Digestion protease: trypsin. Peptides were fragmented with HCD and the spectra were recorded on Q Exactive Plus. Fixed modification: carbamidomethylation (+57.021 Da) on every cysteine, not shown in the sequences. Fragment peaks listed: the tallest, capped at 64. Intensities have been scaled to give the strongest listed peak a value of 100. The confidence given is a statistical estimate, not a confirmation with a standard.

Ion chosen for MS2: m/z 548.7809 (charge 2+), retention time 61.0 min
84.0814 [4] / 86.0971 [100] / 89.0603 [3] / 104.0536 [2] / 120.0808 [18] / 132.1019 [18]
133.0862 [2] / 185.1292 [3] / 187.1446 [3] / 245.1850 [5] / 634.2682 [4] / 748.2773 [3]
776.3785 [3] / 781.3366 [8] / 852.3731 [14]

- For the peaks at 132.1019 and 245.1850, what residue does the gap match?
  gap=113.0831; residue=leucine or isoleucine (L/I); residue mass=113.0841

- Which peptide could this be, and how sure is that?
  1) KQDMMFAIL (0.99)

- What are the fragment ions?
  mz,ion
84.0814,imm K-NH3
86.0971,imm L/I
104.0536,imm M
120.0808,imm F
132.1019,y1
185.1292,int(AI)
245.1850,y2
634.2682,b5
781.3366,b6
852.3731,b7

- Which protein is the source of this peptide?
  Transcription termination factor Rho (rho, A0A0H3CG88), residues 90 to 98.

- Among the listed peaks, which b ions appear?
  b5, b6 and b7.

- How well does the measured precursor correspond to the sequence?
  Computed m/z 548.7801, giving +1.4 ppm error.